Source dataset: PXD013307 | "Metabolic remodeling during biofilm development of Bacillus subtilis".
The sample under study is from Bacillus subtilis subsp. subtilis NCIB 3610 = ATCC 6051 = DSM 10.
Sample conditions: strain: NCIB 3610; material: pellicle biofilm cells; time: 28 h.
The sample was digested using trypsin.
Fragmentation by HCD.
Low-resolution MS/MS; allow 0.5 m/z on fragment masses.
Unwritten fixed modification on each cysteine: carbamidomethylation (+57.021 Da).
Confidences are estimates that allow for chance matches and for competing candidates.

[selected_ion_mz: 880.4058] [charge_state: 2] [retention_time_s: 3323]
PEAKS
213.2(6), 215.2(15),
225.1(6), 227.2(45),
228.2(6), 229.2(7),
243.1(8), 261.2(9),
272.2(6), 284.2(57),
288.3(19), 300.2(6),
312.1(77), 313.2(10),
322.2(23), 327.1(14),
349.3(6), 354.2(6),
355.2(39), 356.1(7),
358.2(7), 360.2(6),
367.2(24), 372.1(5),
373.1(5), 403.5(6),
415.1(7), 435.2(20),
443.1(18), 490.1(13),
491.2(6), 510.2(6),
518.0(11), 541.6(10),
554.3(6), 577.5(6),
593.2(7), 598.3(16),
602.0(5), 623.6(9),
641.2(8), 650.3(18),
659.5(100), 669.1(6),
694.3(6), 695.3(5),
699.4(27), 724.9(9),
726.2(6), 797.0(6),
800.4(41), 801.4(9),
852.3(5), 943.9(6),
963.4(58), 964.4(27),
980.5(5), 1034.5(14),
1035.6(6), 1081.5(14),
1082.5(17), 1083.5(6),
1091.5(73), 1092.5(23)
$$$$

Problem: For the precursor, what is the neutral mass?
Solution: Subtract 1.00728 from the m/z and multiply the result by 2: 1758.797 Da.

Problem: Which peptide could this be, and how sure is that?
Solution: [Gln->pyro-Glu]-QAEMPEGAYTTYLFR
Posterior probability: 99%
Alternative assignments: n/a

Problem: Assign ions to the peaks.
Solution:
  284.2 a3
  312.1 b3
  322.2 y2
  415.1 a4
  435.2 y3
  443.1 b4
  518.0 y8++
  598.3 y4
  641.2 a6
  650.3 y11-H2O++
  659.5 y11++
  699.4 y5
  724.9 y12++
  726.2 b7
  800.4 y6
  801.4 y6 isotope
  963.4 y7
  964.4 y7 isotope
  1034.5 y8
  1035.6 y8 isotope
  1091.5 y9
  1092.5 y9 isotope

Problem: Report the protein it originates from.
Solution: Histidine biosynthesis bifunctional protein HisIE (hisI, O34912), residues 128 to 142.

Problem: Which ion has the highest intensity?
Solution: m/z 659.5 = y11++; the last 11 residues (PEGAYTTYLFR), charge 2+.